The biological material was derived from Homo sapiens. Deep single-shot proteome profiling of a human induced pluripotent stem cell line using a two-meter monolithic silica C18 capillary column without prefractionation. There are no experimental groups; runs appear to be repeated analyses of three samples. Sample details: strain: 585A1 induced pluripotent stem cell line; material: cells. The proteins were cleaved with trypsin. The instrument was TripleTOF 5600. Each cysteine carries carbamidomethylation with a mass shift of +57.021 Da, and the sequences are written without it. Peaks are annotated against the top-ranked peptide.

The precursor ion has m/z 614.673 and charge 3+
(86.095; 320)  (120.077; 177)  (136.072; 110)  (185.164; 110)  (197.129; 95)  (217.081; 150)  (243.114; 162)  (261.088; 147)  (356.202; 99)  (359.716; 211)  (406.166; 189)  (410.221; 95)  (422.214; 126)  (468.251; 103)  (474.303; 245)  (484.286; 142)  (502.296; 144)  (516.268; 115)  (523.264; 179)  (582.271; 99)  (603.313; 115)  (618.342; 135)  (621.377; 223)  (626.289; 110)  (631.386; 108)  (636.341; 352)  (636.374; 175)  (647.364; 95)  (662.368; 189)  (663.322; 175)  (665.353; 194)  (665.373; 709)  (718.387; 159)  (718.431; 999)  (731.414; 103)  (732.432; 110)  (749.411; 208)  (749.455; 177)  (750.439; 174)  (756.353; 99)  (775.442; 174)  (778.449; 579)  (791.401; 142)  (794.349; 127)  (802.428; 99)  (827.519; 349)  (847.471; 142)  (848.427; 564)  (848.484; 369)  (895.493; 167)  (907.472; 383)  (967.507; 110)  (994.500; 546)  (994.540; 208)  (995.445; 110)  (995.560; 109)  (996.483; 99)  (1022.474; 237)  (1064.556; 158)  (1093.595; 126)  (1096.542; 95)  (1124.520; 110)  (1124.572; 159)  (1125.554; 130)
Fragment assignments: 502.296 y4; 665.353 y5 +Y; 778.449 y6 +L; 907.472 y7 +E; 994.540 y8 +S; 1093.595 y9 +V; 523.264 b5; 636.341 b6 +L; 749.411 b7 +L; 848.484 b8 +V; 1064.556 b10 +SE; 484.286 y4-H2O; 197.129 b2-H2O; 618.342 b6-H2O; 731.414 b7-H2O; 422.214 internal-LGHN; 86.095 immonium L/I; 136.072 immonium Y
Candidate: TLGHNLLVSELYNQLK
Estimated confidence: 99%
Matched intensity: 30%
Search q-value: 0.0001
Species: Homo sapiens
Neutral mass: 1840.997 Da